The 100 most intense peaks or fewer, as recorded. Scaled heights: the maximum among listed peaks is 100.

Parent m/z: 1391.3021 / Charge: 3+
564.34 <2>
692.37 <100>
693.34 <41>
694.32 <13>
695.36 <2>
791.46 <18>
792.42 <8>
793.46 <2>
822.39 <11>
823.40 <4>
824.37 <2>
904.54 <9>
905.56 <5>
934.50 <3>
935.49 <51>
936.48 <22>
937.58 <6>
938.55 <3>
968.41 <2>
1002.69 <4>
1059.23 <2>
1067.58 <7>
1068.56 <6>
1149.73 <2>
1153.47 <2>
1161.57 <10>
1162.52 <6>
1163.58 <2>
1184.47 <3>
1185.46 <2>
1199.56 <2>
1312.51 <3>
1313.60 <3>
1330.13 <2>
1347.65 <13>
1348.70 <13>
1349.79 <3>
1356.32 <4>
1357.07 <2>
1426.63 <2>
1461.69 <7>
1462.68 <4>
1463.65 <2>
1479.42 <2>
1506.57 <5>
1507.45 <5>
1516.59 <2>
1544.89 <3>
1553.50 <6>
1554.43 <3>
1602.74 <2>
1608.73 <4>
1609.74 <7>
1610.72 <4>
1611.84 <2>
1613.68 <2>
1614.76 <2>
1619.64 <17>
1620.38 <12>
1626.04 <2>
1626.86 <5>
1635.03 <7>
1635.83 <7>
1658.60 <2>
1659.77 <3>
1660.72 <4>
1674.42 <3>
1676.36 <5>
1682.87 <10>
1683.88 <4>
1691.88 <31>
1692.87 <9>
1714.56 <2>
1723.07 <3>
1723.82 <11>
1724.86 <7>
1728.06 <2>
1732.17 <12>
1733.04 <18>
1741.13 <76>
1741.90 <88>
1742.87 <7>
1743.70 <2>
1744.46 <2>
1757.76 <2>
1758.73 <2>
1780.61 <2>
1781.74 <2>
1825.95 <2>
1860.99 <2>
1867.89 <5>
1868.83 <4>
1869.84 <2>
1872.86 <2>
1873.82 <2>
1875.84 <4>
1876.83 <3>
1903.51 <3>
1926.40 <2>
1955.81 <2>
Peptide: [TMTpro]-C[Carbamidomethyl]VEELPEWNFDGSSTLQSEGSN[Deamidated]SDMYLVPAAMFR (80%) / [TMTpro]-C[Carbamidomethyl]VEELPEWN[Deamidated]FDGSSTLQSEGSNSDMYLVPAAMFR (5%)
Source protein: Glutamine synthetase (GLUL, P15104)
Location: 53-86
Neutral mass: 4170.884 Da
Peak annotations (top candidate):
  564.34 b2
  692.37 y6
  791.46 y7
  792.42 y7 13C
  822.39 b4
  823.40 b4 13C
  904.54 y8
  905.56 y8 13C
  935.49 b5
  936.48 b5 13C
  1002.69 y18(2+)
  1059.23 y19(2+)
  1067.58 y9
  1068.56 y9 13C
  1161.57 b7
  1162.52 b7 13C
  1347.65 b8
  1348.70 b8 13C
  1356.32 y25(2+)
  1461.69 b9
  1462.68 b9 13C
  1602.74 y14
  1608.73 b10
  1619.64 y29(2+)
  1659.77 y15
  1660.72 y15 13C
  1723.82 b11
  1724.86 b11 13C
  1741.13 b28(2+)
  1867.89 b13
  1868.83 b13 13C
  1875.84 y17
  1876.83 y17 13C

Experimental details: Biological source: Homo sapiens. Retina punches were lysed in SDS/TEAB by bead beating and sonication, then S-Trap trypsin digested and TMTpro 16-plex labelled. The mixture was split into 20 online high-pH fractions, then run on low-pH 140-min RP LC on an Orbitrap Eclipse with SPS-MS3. The sample: material: retina (macular punch inferior to fovea); mixed in multiplex: post-mortem interval 12 h and 18 h, 7 donors; fraction: high pH fraction 26% acetonitrile. The proteins were cleaved with trypsin. Acquisition: CID on Orbitrap Eclipse. MS2 resolution: low (0.5 m/z tolerance).